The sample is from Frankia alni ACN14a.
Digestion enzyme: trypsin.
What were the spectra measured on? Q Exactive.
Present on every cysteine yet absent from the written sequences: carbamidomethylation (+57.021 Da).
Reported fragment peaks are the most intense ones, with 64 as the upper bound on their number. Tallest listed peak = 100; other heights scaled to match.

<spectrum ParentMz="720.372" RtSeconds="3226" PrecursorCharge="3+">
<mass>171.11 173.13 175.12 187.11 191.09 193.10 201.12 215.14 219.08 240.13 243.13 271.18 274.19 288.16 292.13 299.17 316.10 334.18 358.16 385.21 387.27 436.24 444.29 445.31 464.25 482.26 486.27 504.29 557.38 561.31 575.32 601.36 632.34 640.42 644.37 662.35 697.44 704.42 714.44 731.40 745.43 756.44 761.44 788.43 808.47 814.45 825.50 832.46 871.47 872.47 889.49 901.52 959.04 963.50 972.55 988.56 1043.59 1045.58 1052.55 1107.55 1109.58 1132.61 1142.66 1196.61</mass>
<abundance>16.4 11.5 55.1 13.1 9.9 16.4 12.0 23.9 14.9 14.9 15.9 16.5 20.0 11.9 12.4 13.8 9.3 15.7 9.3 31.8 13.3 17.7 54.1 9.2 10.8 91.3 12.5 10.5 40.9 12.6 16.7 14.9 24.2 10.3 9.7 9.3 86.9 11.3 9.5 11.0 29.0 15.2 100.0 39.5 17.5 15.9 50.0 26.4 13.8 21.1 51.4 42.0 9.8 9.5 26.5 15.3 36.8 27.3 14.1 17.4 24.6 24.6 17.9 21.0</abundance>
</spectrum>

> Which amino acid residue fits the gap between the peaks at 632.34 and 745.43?
Spacing 113.09 -> leucine or isoleucine (L/I), residue mass 113.08.

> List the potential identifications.
GLKFDAISMSGYQGM(+15.99)LGLVR - secure, 99%

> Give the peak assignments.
{"b2": 171.11, "internal-IS-CO": 173.13, "y1": 175.12, "internal-SM-CO": 191.09, "internal-IS": 201.12, "internal-SM": 219.08, "y2": 274.19, "internal-YQ": 292.13, "y3": 387.27, "y4": 444.29, "internal-LKFD": 504.29, "y5": 557.38, "b5": 561.31, "b6": 632.34, "y7-CH4SO": 697.44, "y6": 704.42, "b7": 745.43, "y7": 761.44, "b8-H2O": 814.45, "y8-CH4SO": 825.50, "b8": 832.46, "y8-NH3": 872.47, "y8": 889.49, "b9": 963.50, "y9-CH4SO": 988.56, "y10-CH4SO": 1045.58, "b11": 1107.55, "y10": 1109.58, "y11-CH4SO": 1132.61, "y11": 1196.61}
Likely interfering peptide: AGGIVAALGSGLVAER (2+, m/z 720.91): b4 299.17, y6 644.37, y7 731.40, y8 788.43, y10 972.55, y11 1043.59, y12 1142.66